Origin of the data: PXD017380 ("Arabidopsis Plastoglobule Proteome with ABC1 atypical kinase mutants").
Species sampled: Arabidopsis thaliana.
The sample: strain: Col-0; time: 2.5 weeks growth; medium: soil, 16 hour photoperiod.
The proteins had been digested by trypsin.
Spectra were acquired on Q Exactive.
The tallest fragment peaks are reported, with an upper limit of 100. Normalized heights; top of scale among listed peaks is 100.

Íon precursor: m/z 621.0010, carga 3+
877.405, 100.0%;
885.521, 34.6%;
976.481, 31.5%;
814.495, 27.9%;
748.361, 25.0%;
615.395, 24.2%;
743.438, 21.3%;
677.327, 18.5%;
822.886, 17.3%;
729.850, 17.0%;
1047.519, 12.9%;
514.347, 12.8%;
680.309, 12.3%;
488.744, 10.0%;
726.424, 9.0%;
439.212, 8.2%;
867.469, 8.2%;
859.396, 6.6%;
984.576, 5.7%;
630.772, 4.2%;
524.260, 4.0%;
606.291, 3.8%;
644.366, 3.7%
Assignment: KSQDFAAEVAAQTAAKPK
P(correct): 0.90
Competing matches: none
Calculated monoisotopic mass: 1859.9741 Da
Error: +3.8 ppm
Share of listed intensity explained: 70%
Backbone bonds with an ion: 7 of 17
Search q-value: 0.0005
Neutral mass: 1859.981 Da
Order not fixed by the main ion series: K1-F5, Q12-K18
Ions assigned:
* 743.438 = y7
* 885.521 = y9
* 984.576 = y10
* 606.291 = b5
* 677.327 = b6
* 748.361 = b7
* 877.405 = b8
* 439.212 = b8^2+
* 976.481 = b9
* 488.744 = b9^2+
* 1047.519 = b10
* 524.260 = b10^2+
* 726.424 = y7-NH3
* 859.396 = b8-H2O